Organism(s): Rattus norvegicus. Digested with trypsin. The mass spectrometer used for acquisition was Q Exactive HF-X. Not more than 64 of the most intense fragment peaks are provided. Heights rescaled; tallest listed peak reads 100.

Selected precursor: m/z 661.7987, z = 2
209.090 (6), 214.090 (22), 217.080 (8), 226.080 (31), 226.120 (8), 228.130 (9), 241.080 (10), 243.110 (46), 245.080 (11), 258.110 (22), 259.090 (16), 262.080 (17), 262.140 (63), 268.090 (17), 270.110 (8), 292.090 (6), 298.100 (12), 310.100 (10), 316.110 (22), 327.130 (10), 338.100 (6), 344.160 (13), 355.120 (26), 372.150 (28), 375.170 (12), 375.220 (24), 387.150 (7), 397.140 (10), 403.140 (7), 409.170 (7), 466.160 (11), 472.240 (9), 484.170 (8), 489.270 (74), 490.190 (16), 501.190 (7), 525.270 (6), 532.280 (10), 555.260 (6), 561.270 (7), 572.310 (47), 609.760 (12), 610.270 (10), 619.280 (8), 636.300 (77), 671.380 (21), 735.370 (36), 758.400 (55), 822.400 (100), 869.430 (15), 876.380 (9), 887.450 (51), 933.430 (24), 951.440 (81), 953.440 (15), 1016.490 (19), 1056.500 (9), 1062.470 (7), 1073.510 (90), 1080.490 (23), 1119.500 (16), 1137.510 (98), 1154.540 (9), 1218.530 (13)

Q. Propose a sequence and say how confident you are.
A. NAGEESVM[Oxidation]NLDK
Estimated probability: 0.99
Also possible: none

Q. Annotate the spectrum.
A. 262.140 y2 | 375.220 y3 | 489.270 y4 | 636.300 y5 | 735.370 y6 | 822.400 y7 | 951.440 y8 | 1080.490 y9 | 1137.510 y10 | 243.110 b3 | 372.150 b4 | 501.190 b5 | 472.240 y4-NH3 | 619.280 y5-NH3 | 758.400 y7-CH4SO | 887.450 y8-CH4SO | 933.430 y8-H2O | 1016.490 y9-CH4SO | 1062.470 y9-H2O | 1073.510 y10-CH4SO | 1119.500 y10-H2O | 226.080 b3-NH3 | 355.120 b4-NH3 | 484.170 b5-NH3 | 217.080 ES internal | 241.080 EE-H2O internal | 258.110 AGE internal | 259.090 EE internal | 375.170 M[Oxidation]NL internal | 387.150 AGEE internal